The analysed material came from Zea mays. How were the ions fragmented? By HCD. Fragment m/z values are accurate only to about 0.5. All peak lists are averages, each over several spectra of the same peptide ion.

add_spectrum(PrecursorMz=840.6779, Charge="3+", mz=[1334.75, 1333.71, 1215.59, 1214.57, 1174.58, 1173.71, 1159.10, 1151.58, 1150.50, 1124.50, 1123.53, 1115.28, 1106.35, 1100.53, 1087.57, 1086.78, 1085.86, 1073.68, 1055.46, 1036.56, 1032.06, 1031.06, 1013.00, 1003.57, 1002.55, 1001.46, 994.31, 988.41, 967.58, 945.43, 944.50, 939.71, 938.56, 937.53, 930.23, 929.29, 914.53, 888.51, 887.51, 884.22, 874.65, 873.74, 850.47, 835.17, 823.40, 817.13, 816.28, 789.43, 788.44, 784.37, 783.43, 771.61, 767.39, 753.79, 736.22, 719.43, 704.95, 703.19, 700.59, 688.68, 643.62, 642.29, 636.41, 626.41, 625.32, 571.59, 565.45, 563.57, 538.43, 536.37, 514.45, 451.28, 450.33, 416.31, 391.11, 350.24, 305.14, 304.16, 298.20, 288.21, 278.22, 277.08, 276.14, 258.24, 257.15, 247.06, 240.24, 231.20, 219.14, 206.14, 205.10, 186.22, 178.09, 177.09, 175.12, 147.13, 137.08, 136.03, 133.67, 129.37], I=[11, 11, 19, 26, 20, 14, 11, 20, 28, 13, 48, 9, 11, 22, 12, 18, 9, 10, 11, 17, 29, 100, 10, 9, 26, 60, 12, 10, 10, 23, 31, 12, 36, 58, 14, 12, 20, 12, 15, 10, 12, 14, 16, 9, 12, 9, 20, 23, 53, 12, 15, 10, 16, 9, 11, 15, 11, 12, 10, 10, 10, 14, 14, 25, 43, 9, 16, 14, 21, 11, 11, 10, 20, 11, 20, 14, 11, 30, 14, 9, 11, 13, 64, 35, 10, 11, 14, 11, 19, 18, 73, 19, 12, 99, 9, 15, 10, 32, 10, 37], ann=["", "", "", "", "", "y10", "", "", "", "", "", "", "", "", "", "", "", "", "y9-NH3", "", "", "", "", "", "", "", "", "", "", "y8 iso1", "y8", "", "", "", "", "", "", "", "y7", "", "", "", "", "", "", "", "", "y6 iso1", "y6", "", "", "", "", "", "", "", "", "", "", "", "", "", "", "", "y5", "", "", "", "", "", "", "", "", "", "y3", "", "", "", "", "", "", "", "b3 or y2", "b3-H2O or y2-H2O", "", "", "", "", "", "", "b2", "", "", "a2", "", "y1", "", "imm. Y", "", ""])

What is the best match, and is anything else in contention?
GFAGQGQEDC(cam)HC(cam)TQGVYSFDEK
Assignment confidence: confident, 99%

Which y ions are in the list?
y1, y3, y5, y6, y7, y8 and y10.

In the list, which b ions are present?
b2.

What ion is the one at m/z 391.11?
The signal at m/z 391.11 is annotated y3: the last 3 residues (DEK), charge 1+.